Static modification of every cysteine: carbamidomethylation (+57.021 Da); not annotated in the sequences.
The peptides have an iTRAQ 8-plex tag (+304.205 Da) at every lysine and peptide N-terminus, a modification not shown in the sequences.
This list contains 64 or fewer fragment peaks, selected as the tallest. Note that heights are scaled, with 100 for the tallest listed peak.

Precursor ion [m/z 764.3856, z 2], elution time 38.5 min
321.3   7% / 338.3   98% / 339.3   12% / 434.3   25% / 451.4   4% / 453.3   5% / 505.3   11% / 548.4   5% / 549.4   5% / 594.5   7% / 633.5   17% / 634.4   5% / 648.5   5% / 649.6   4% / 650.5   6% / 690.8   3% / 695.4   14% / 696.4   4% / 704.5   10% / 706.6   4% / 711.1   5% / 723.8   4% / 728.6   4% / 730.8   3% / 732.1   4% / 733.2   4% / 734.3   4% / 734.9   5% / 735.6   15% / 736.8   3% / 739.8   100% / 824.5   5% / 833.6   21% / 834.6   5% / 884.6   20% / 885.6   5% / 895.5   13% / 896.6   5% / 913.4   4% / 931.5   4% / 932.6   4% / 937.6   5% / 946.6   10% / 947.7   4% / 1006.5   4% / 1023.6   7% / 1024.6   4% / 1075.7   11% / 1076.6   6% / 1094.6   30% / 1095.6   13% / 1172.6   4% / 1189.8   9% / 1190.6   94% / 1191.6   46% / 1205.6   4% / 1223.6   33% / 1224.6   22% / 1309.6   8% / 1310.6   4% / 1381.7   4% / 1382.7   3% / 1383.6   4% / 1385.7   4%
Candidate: EAQAELEDYR (confident)
PTMs: only the fixed ones
Elemental formula: C58[13C]7H102N17[15N]O24
Theoretical neutral mass: 1526.7520 Da
Precursor mass error: +3.1 ppm
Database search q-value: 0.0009
Order not fixed by the main ion series: Y9-R10
Peak annotations:
321.3   7% y2-17 / 338.3   98% y2 / 339.3   12% ? / 434.3   25% b1 / 451.4   4% ? / 453.3   5% y3 / 505.3   11% b2 / 548.4   5% ? / 549.4   5% ? / 594.5   7% ? / 633.5   17% b3 / 634.4   5% b3 13C / 648.5   5% ? / 649.6   4% ? / 650.5   6% ? / 690.8   3% ? / 695.4   14% y5 / 696.4   4% y5 13C / 704.5   10% b4 / 706.6   4% ? / 711.1   5% ? / 723.8   4% ? / 728.6   4% ? / 730.8   3% ? / 732.1   4% ? / 733.2   4% ? / 734.3   4% ? / 734.9   5% ? / 735.6   15% ? / 736.8   3% ? / 739.8   100% ? / 824.5   5% y6 / 833.6   21% b5 / 834.6   5% b5 13C / 884.6   20% ? / 885.6   5% ? / 895.5   13% y7 / 896.6   5% y7 13C / 913.4   4% ? / 931.5   4% ? / 932.6   4% ? / 937.6   5% ? / 946.6   10% b6 / 947.7   4% b6 13C / 1006.5   4% y8-17 / 1023.6   7% y8 / 1024.6   4% y8 13C / 1075.7   11% b7 / 1076.6   6% ? / 1094.6   30% y9 / 1095.6   13% y9 13C / 1172.6   4% b8-18 / 1189.8   9% ? / 1190.6   94% b8 / 1191.6   46% b8 13C / 1205.6   4% ? / 1223.6   33% ? / 1224.6   22% ? / 1309.6   8% ? / 1310.6   4% ? / 1381.7   4% ? / 1382.7   3% ? / 1383.6   4% ? / 1385.7   4% ?

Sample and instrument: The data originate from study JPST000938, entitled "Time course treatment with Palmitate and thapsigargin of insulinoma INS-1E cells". Taxonomy: Rattus rattus. Enzyme used for proteolysis: trypsin. Measured on LTQ Orbitrap Velos (CID). The fragment scans are low resolution (about ±0.5 m/z).